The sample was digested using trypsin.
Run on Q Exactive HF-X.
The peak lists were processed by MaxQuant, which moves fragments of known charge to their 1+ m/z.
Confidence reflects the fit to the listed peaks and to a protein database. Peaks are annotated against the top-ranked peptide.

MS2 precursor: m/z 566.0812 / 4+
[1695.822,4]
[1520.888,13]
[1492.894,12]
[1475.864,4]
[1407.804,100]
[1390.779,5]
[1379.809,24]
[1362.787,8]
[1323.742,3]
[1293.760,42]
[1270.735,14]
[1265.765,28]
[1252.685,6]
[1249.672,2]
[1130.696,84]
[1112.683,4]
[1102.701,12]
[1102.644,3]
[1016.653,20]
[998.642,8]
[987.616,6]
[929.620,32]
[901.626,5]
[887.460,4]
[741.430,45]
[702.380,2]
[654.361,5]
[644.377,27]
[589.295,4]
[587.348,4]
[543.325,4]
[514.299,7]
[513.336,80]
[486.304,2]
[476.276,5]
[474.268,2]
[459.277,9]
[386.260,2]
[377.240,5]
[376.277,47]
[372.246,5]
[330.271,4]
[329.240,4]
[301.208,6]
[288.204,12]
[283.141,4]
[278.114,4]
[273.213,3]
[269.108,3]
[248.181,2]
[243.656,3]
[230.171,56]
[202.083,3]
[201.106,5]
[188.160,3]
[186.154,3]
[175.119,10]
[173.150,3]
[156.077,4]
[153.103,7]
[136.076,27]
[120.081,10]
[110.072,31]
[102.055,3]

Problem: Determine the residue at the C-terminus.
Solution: Residue: lysine (K).

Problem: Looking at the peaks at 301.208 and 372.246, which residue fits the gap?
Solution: Here the gap is 71.038, a match for alanine (A) with its residue mass of 71.037.

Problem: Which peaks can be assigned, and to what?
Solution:
y1+: 376.277
y2+: 513.336
y3+: 644.377
y4+: 741.430
b1+: 301.208
b2+: 372.246
b3+: 459.277
b5+: 929.620
b6+: 1016.653
b7+: 1130.696
b8+: 1293.760
b9+: 1407.804
b10+: 1520.888
b6-H2O+: 998.642
b7-H2O+: 1112.683
b9-NH3+: 1390.779
a1+: 273.213
a5+: 901.626
a7+: 1102.701
a8+: 1265.765
a9+: 1379.809
a10+: 1492.894
internal SN: 202.083
internal MH: 269.108
internal NY: 278.114
imm(H): 110.072
imm(Y): 136.076
intact tag: 230.171

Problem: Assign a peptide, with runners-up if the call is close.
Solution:
#1 [TMT6plex]-AASLK[TMT6plex]SNYNLPMHK[TMT6plex] [0.99]